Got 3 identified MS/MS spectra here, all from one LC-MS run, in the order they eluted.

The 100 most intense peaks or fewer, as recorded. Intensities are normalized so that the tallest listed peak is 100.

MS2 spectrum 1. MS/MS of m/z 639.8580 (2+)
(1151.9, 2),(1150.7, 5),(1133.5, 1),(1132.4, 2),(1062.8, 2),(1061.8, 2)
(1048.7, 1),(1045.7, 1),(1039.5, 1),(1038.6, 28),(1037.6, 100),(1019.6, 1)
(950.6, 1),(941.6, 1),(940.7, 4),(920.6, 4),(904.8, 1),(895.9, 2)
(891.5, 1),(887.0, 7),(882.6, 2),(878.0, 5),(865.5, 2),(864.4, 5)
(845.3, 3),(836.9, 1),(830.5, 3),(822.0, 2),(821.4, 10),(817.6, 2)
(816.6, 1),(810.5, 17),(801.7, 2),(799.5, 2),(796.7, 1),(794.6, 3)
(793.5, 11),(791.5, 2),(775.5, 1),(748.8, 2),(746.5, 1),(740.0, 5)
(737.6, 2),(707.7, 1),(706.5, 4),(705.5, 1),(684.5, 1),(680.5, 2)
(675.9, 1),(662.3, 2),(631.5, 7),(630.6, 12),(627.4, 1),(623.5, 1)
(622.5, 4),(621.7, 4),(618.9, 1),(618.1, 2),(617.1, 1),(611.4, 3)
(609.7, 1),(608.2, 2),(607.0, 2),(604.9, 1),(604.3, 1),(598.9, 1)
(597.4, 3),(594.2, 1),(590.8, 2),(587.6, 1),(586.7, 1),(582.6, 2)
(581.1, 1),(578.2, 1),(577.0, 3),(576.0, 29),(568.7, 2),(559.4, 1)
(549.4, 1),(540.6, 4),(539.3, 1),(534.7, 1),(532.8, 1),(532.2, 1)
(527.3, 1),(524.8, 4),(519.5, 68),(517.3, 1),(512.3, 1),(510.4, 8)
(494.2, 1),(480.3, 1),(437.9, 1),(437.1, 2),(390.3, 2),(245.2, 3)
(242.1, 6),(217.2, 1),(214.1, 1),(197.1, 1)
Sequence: KIPFSPEYVAK (0.99)
Fragment annotation:
1037.6 → y(9)
519.5 → y(9)^2+
576.0 → y(10)^2+
1038.6 → y(9) M+1
630.6 → precursor-H2O^2+
793.5 → y(7)
1150.7 → y(10)
940.7 → y(8)
706.5 → y(6)
794.6 → y(7) M+1
1151.9 → y(10) M+1
941.6 → y(8) M+1

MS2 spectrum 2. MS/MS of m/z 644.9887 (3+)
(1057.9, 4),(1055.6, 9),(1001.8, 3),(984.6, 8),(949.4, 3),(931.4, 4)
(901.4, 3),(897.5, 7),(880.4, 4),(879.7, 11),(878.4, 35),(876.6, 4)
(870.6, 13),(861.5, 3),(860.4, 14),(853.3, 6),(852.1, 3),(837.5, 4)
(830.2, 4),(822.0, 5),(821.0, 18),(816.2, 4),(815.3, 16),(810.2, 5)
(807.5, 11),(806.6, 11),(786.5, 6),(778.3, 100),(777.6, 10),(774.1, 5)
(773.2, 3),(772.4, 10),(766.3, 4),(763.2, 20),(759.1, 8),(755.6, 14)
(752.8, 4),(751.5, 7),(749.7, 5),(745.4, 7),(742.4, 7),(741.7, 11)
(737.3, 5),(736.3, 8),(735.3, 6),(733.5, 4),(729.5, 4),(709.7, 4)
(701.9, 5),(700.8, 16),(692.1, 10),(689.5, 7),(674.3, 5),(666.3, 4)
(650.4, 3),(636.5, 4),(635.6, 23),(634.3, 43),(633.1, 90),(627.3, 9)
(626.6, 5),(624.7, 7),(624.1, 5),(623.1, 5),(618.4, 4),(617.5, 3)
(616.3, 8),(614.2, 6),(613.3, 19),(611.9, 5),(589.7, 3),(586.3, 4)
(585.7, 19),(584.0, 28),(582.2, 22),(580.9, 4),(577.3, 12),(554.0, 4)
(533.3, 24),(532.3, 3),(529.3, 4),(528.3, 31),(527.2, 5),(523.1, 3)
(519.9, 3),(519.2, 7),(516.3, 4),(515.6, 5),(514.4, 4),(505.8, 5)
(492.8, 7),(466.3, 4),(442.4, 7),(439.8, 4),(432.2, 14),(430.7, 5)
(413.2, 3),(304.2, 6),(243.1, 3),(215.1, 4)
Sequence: KALESIIDNADETTQER (0.99)
Fragment annotation:
878.4 → y(7)
528.3 → b(10)^2+
533.3 → y(4)
763.2 → y(6)
585.7 → b(11)^2+
700.8 → b(13)^2+
815.3 → b(15)^2+
755.6 → b(7)
432.2 → y(3)
860.4 → y(7)-H2O
870.6 → b(8)
806.6 → b(15)-H2O^2+
692.1 → b(13)-H2O^2+
1055.6 → b(10)
616.3 → y(5)-H2O
984.6 → b(9)
442.4 → b(4)
304.2 → y(2)
861.5 → y(7)-H2O M+1
949.4 → y(8)

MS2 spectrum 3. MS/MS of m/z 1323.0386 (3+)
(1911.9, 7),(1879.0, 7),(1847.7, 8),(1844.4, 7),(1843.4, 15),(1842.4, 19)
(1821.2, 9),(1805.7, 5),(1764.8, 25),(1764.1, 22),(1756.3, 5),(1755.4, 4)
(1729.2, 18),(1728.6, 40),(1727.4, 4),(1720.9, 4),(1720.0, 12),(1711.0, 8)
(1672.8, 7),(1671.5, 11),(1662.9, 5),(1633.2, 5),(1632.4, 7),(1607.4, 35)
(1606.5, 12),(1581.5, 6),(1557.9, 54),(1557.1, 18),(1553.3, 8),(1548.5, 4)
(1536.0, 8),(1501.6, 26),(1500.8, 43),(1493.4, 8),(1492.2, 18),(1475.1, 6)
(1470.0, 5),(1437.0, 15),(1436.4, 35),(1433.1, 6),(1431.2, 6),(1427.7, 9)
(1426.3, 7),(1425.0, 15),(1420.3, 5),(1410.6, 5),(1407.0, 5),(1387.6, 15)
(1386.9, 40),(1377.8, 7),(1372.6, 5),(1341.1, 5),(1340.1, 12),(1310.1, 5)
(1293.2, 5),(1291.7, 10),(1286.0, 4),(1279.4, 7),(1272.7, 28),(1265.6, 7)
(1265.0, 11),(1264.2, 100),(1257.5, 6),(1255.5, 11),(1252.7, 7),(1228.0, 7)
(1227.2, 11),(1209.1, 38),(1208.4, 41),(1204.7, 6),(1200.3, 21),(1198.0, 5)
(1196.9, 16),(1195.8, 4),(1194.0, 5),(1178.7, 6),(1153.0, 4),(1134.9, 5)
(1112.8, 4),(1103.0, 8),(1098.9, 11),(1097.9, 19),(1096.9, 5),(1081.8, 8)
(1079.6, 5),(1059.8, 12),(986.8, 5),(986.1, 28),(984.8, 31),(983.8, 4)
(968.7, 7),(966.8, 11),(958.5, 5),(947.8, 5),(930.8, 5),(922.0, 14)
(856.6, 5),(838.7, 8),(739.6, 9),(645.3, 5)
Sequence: GGVDLANEVLEVIDQPNSFKPLYELELPLEQKIEK (0.90)
Fragment annotation:
1208.4 → y(20)^2+
984.8 → y(8)
1764.1 → b(17)
1842.4 → y(15)
1097.9 → y(9)
1557.1 → y(26)^2+
1196.9 → b(12)
1843.4 → y(15) M+1
1425.0 → b(14)
922.0 → y(15)^2+
1606.5 → y(27)^2+
1340.1 → y(11)
966.8 → y(8)-H2O
1098.9 → y(9) M+1
739.6 → b(8)-NH3
1103.0 → y(18)^2+
1536.0 → b(15)-NH3
968.7 → b(10)
1341.1 → y(11) M+1
1407.0 → b(14)-H2O
1198.0 → b(12) M+1

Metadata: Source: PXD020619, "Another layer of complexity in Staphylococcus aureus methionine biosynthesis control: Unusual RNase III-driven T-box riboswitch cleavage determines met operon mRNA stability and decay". Material from Staphylococcus aureus subsp. aureus str. Newman was analysed. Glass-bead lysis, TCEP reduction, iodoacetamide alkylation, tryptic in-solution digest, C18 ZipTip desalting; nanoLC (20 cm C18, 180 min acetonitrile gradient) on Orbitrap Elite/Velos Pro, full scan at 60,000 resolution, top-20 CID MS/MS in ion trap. The digestion used trypsin. Spectra were acquired by CID fragmentation. The fragment scans are low resolution (about ±0.5 m/z).